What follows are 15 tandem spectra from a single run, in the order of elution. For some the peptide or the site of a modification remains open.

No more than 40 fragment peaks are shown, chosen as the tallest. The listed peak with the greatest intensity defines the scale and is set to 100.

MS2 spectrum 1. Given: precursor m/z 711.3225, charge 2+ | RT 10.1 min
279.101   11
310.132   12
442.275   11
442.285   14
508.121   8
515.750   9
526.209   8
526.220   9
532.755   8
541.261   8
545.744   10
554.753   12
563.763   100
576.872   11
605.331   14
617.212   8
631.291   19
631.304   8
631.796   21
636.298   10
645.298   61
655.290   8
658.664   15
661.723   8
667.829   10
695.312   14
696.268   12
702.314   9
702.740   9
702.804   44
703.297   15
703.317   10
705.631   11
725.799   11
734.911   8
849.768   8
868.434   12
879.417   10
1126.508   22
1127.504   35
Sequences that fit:
  KGQKYFDSGDYN (fairly high, 90%)
Chemical formula: C63H88N16O22 | Backbone bonds with an ion: 4 of 11
Peak assignments:
mz,ion
563.76,b10++
645.30,b11++
702.80,parent-NH3++
1126.51,b10
605.33,b5
554.75,b10-H2O++
279.10,y2-NH3
442.28,b4
636.30,b11-H2O++
702.31,parent-H2O++

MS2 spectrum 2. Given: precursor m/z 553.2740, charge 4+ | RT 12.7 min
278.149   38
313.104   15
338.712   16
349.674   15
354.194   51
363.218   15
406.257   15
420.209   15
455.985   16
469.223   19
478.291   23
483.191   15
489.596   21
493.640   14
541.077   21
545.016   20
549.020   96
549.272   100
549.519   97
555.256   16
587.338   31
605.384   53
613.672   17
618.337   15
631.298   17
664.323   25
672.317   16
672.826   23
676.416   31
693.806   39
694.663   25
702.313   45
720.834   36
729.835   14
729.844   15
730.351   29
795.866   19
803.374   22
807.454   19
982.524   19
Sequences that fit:
  KGQKYFDSGDYNMAKAKMK (fairly high, 90%)
Chemical formula: C97H152N26O29S2 | Backbone bonds with an ion: 8 of 18
Peak assignments:
mz,ion
549.27,parent-NH3++++ M+1
549.52,parent-NH3++++ M+2
549.02,parent-NH3++++
605.38,y5
702.31,b12++
693.81,b12-NH3++
278.15,y2
720.83,y13-H2O++
676.42,y6
587.34,b5-H2O
694.66,y18+++
803.37,y14++
807.45,y7
469.22,b8-NH3++
338.71,y6++
555.26,b10-NH3++
672.32,y12++
729.84,y13++

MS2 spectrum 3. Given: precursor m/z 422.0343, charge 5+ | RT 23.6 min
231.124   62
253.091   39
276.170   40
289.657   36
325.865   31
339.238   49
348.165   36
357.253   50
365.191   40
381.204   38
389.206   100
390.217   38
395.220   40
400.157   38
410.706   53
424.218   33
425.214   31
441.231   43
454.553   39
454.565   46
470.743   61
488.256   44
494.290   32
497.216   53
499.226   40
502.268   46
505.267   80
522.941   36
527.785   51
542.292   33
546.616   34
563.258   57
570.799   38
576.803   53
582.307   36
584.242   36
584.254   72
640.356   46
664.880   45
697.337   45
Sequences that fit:
  FKHVAGHYISPFHDIPLK (fairly high, 90%)
Chemical formula: C102H148N26O23 | Backbone bonds with an ion: 6 of 17 | Protein match: Inorganic pyrophosphatase 2, mitochondrial (Ppa2, Q91VM9) | Position in protein: 47-64 | Organism: Mus musculus
Peak assignments:
mz,ion
389.21,b7++
470.74,b8++
497.22,internal PFHD
357.25,y3
339.24,y3-H2O
640.36,b6
276.17,b2
365.19,internal HVAG
395.22,b3-H2O
570.80,b10++
400.16,internal FHD
494.29,b4-H2O

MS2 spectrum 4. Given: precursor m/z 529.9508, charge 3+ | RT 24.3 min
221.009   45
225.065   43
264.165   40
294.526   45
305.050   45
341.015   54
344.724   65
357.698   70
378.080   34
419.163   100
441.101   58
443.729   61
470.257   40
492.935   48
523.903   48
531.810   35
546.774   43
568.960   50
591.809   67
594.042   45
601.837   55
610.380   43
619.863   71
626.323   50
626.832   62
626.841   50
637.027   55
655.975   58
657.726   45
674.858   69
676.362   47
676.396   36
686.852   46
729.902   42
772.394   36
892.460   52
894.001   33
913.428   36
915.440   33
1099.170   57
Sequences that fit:
  [Gln->pyro-Glu]-QKPGGSDFLMKRLQ (low, 60%)
Peak assignments:
mz,ion
674.86,y12++
626.32,y11++
492.94,y13+++
729.90,y13-H2O++
264.17,y4-NH3++
913.43,b9

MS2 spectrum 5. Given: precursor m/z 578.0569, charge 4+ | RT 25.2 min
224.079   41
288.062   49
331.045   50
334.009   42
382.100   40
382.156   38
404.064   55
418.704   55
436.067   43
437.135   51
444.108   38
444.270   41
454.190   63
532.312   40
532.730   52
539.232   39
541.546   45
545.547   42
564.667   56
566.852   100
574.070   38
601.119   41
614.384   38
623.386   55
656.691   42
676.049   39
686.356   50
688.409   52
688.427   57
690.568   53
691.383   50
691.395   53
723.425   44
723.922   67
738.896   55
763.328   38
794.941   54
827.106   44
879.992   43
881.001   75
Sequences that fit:
  MHQGPPDTAEIIKSLPQKYR (fairly high, 90%)
Chemical formula: C102H165N29O30S | Backbone bonds with an ion: 7 of 19
Peak assignments:
mz,ion
566.85,y9++
723.92,y12++ M+1
454.19,b4
623.39,y10++
532.73,b10++
691.38,y5
723.43,y12++
879.99,y15++
763.33,b7
382.16,b7++
614.38,y10-H2O++

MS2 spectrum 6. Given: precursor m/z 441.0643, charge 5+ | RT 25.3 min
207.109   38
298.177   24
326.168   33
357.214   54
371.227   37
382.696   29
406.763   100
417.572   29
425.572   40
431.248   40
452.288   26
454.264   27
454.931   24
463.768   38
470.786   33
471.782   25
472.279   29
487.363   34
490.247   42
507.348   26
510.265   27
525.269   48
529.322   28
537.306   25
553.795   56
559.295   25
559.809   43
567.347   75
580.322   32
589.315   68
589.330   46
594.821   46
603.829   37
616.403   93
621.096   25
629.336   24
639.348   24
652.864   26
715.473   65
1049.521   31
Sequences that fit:
  ASFKRMNVDKVIPVEKLVK (fairly high, 90%)
Chemical formula: C100H173N27O26S | Backbone bonds with an ion: 6 of 18 | Protein match: Microtubule-associated protein RP/EB family member 2 (Mapre2, Q8R001) | Position in protein: 122-140 | Organism: Mus musculus
Peak assignments:
mz,ion
406.76,y7++
616.40,y5
589.32,b10++
715.47,y6
357.21,internal VEK
525.27,b9++
371.23,internal EKL
487.36,y4
1049.52,b9
454.26,internal PVEK

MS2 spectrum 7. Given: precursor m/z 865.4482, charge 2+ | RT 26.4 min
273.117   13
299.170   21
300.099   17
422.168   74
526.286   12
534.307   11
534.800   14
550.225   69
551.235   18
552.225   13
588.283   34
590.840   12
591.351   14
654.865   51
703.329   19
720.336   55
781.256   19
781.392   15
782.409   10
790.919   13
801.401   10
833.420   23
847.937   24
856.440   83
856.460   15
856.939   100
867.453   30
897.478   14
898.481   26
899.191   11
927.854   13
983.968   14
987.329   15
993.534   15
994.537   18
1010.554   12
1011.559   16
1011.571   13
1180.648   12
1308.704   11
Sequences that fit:
  QLQEGKNVIGLQMGTN (fairly high, 90%)
Chemical formula: C72H124N22O25S | Backbone bonds with an ion: 4 of 15 | Protein match: Transgelin-2 (Tagln2, Q9WVA4) | Position in protein: 166-181 | Organism: Mus musculus
Peak assignments:
mz,ion
856.94,parent-NH3++
856.44,parent-H2O++
422.17,y4
550.23,y5
720.34,y7
654.87,b12++
833.42,y8
299.17,internal GLQ
994.54,b9-NH3 M+1
993.53,b9-NH3
781.39,b7-NH3
897.48,b8
273.12,y3-H2O
790.92,b15-NH3++
590.84,b11++
1180.65,b11
1010.55,b9
1308.70,b12

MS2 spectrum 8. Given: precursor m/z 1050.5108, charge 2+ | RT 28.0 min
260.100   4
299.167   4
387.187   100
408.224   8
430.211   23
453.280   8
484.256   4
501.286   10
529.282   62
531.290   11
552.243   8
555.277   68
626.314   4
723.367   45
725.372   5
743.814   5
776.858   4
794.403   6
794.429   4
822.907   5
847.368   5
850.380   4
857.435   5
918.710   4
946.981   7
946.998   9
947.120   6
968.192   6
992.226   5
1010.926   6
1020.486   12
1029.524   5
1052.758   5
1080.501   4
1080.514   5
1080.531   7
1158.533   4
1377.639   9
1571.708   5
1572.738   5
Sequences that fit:
  AVGAMVPPAGGGDPEAPAPAPAAE (fairly high, 90%)
Chemical formula: C91H142N24O31S | Backbone bonds with an ion: 10 of 23 | Protein match: Putative adenosylhomocysteinase 3 (Ahcyl2, Q68FL4) | Position in protein: 37-60 | Organism: Mus musculus
Peak assignments:
mz,ion
387.19,y4
555.28,y6
529.28,b6
723.37,y8
430.21,b5
501.29,a6
1377.64,b16
408.22,internal PAPAA
794.40,y9
1080.51,b13
626.31,y7
794.43,b9
299.17,b4

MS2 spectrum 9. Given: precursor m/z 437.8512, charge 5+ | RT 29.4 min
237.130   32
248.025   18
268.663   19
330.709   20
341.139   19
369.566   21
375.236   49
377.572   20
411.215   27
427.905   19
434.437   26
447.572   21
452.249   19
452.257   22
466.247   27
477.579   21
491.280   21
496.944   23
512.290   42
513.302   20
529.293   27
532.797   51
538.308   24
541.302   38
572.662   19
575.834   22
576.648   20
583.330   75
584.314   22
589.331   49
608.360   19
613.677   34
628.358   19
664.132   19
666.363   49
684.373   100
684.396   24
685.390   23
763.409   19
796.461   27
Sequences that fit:
  KNNLNLLRDLAVHTAHSLR (high, 99%)
Chemical formula: C94H161N33O27 | Backbone bonds with an ion: 9 of 18
Peak assignments:
mz,ion
684.37,y6
583.33,y5
532.80,b9-NH3++
375.24,y3
666.36,y6-H2O
589.33,b10-NH3++
512.29,y4
541.30,b9++
411.22,y7++
434.44,parent-NH3^5
496.94,y13+++
452.26,b4-H2O
584.31,b5
572.66,y15+++
452.25,y8-NH3++

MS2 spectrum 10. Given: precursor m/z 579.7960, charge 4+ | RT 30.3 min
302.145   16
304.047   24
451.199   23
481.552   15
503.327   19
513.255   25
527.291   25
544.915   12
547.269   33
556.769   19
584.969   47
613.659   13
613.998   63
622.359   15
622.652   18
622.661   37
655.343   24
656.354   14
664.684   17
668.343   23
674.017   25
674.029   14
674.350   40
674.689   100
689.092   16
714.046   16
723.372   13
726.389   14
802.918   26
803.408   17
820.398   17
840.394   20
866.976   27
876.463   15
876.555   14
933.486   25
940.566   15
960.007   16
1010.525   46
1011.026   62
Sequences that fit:
  TGEKGFGYKGSSFHRIIPGFM (fairly high, 90%)
Chemical formula: C107H158N28O28S | Backbone bonds with an ion: 7 of 20 | Protein match: Peptidyl-prolyl cis-trans isomerase A (Ppia, P17742) | Position in protein: 41-61 | Organism: Mus musculus
Peak assignments:
mz,ion
1011.03,b19++ M+1
584.97,b16+++
1010.53,b19++
674.35,b19+++ M+1
622.66,b17+++
547.27,b15+++
933.49,b17++
674.02,b19+++
513.26,b10++
451.20,y4
840.39,b8
556.77,b11++
820.40,b15++
302.15,b6-NH3++

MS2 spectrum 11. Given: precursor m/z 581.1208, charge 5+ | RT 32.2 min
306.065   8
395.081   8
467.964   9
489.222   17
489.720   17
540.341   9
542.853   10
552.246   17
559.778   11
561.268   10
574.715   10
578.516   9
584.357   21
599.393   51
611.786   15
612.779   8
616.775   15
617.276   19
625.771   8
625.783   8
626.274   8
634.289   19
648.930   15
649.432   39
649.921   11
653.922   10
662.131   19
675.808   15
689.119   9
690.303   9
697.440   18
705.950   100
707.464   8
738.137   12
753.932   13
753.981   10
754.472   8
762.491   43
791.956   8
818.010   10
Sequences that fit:
  [Acetyl]-SFKREGDDWSQLNVLKKRRVGDLL (fairly high, 90%)
Chemical formula: C128H209N39O38 | Backbone bonds with an ion: 7 of 23 | Protein match: Sodium channel modifier 1 (Scnm1, Q8K136) | Position in protein: 2-25 | Organism: Mus musculus
Peak assignments:
mz,ion
705.95,y12++
599.39,y10++
762.49,y13++
617.28,b10-H2O++ M+1
697.44,y12-NH3++
489.72,b8++ M+1
489.22,b8++
648.93,y11++
616.78,b10-H2O++
542.85,y9++
753.98,y13-NH3++
818.01,y14-NH3++
626.27,b10++ M+1
625.77,b10++

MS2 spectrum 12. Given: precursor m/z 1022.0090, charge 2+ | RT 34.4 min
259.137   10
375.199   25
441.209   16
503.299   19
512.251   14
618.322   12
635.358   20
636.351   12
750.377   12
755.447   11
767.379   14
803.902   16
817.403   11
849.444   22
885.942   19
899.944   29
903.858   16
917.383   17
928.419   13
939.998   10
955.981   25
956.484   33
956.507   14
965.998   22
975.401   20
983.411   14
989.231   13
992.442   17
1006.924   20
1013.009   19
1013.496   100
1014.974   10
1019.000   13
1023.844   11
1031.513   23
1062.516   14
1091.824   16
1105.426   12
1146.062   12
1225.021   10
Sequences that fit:
  [Acetyl]-AQQAADKYLYVDKNFIN (fairly high, 90%)
Chemical formula: C93H139N23O29 | Backbone bonds with an ion: 6 of 16 | Protein match: Myosin-9 (Myh9, Q8VDD5) | Position in protein: 2-18 | Organism: Mus musculus
Peak assignments:
mz,ion
1013.50,parent-NH3++
956.48,y16-H2O++
955.98,b16++
375.20,y3-H2O
1031.51,b9
849.44,y7
503.30,internal KNFI
1013.01,parent-H2O++
441.21,b4
512.25,b5
750.38,y6
618.32,y5-NH3

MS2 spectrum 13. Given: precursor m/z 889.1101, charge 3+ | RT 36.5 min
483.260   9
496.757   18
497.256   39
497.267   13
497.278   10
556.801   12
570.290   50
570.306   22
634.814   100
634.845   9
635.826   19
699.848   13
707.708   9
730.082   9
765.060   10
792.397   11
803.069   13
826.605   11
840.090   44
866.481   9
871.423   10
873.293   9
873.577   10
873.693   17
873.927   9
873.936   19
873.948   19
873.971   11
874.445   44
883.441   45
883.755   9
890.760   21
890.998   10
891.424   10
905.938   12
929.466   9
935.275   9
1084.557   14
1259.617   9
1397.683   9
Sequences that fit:
  [Gln->pyro-Glu]-QRAKVAMSHFEPSEYIRYDLLE (fairly high, 90%)
Chemical formula: C120H181N31O36S | Backbone bonds with an ion: 7 of 21 | Protein match: Aconitate hydratase, mitochondrial (Aco2, Q99KI0) | Position in protein: 28-49 | Organism: Mus musculus
Peak assignments:
mz,ion
634.81,b11++
570.29,b10++
883.44,parent-NH3+++
496.76,b9++
1084.56,y8
905.94,y14++
1397.68,y11
929.47,b16++
1259.62,b21++

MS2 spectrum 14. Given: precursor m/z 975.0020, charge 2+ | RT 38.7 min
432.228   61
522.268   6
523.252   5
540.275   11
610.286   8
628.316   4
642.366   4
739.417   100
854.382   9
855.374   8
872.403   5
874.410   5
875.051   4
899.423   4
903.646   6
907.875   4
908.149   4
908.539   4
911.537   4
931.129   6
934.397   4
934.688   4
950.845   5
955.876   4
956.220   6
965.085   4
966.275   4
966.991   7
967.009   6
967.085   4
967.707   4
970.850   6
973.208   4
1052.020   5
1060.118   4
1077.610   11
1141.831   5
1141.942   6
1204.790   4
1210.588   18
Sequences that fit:
  GPNTGLSGGMPGALPPLPGKM (fairly high, 90%)
Chemical formula: C85H141N23O25S2 | Backbone bonds with an ion: 5 of 20 | Protein match: Mitochondrial import receptor subunit TOM22 homolog (Tomm22, Q9CPQ3) | Position in protein: 122-142 | Organism: Mus musculus
Peak assignments:
mz,ion
739.42,y7
432.23,y4
1210.59,b14
1077.61,y11
540.28,b6
854.38,b10-H2O
610.29,b7-NH3
855.37,b10-NH3
522.27,b6-H2O
872.40,b10
523.25,b6-NH3
642.37,y6

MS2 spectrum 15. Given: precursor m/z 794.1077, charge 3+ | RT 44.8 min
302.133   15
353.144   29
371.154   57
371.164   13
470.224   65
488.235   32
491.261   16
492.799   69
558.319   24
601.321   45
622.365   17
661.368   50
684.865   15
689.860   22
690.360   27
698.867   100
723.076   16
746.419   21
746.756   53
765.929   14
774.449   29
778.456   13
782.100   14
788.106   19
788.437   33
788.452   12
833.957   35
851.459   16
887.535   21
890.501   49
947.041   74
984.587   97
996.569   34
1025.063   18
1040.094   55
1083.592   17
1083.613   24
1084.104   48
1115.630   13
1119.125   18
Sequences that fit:
  [Acetyl]-TASSVLLHTGQKMPLIGLGTWK (high, 99%)
Chemical formula: C108H178N28O30S | Backbone bonds with an ion: 15 of 21
Peak assignments:
mz,ion
698.87,b13++
984.59,y9
947.04,y17++
492.80,y9++
470.22,b5-H2O
371.15,b4-H2O
1040.09,y19++
746.76,y21+++ M+1
661.37,y6
890.50,y16++
601.32,b6
833.96,y15++
996.57,y18++
788.44,parent-NH3+++
488.24,b5
774.45,y7
690.36,b13-NH3++
558.32,y10++
1083.61,y20++
689.86,b13-H2O++
746.42,y21+++
887.54,y8
788.11,parent-H2O+++
1119.13,y21++
622.37,y11++
851.46,b8
491.26,y4
302.13,b3
1115.63,y10

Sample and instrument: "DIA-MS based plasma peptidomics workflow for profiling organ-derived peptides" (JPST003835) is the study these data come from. Material from Mus musculus was analysed. Sample details: material: kidney; extract: endogenous peptide extract. Measurement was carried out with no protease digestion. Instrument: timsTOF HT.